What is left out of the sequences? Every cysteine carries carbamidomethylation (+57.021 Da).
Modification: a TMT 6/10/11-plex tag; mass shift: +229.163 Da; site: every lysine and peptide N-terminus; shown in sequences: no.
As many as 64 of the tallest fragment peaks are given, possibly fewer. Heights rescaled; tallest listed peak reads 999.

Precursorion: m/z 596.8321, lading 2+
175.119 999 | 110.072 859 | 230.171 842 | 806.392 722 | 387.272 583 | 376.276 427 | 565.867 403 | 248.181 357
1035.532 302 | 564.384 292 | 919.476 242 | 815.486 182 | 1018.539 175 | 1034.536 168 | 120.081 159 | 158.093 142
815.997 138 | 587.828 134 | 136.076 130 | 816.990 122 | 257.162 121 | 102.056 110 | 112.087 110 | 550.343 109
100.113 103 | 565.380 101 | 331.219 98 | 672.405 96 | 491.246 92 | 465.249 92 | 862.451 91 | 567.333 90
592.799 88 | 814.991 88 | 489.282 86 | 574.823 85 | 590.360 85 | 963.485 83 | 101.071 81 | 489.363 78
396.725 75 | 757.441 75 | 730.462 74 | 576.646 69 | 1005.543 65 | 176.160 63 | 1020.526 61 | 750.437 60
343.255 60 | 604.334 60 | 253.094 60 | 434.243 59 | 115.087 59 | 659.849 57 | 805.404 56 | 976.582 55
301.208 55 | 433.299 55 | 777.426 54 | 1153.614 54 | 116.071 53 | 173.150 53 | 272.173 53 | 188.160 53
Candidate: TCLSDIVR, secure
Mods: only the fixed ones; Chemical formula: C47[13C]4H90N13[15N]O16S; Calculated mass: 1191.6484 Da; Precursor mass error: +1.0 ppm; Matched intensity: 41%; Cleavages seen: 6 of 7; Protein match: Dual E2 ubiquitin-conjugating enzyme/E3 ubiquitin-protein ligase BIRC6 (Birc6, A0A0G2JZ53); Stretches of unproven order: S4-D5
Identified fragments:
175.119 999 y1 | 110.072 859 ? | 230.171 842 whole tag | 806.392 722 b5 | 387.272 583 y3 | 376.276 427 ? | 565.867 403 ? | 248.181 357 ?
1035.532 302 ? | 564.384 292 ? | 919.476 242 b6 | 815.486 182 ? | 1018.539 175 b7 | 1034.536 168 ? | 120.081 159 ? | 158.093 142 y1-17
815.997 138 ? | 587.828 134 parent-18^2 | 136.076 130 ? | 816.990 122 ? | 257.162 121 y2-17 | 102.056 110 ? | 112.087 110 imm(R-17) | 550.343 109 ?
100.113 103 ? | 565.380 101 ? | 331.219 98 b1 | 672.405 96 ? | 491.246 92 b2 | 465.249 92 ? | 862.451 91 y7 | 567.333 90 ?
592.799 88 ? | 814.991 88 ? | 489.282 86 ? | 574.823 85 ? | 590.360 85 ? | 963.485 83 ? | 101.071 81 ? | 489.363 78 ?
396.725 75 ? | 757.441 75 ? | 730.462 74 ? | 576.646 69 ? | 1005.543 65 ? | 176.160 63 ? | 1020.526 61 ? | 750.437 60 ?
343.255 60 ? | 604.334 60 b3 | 253.094 60 ? | 434.243 59 ? | 115.087 59 ? | 659.849 57 ? | 805.404 56 ? | 976.582 55 ?
301.208 55 ? | 433.299 55 ? | 777.426 54 ? | 1153.614 54 ? | 116.071 53 ? | 173.150 53 ? | 272.173 53 ? | 188.160 53 ?

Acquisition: The sample was taken from Rattus norvegicus. Sample conditions: material: adenohypophysis; multiplexed conditions: negative control and GnRH (gonadorelin) treated. Cleavage enzyme: trypsin. The peptide ions were fragmented by HCD; the mass spectrometer was Q Exactive HF.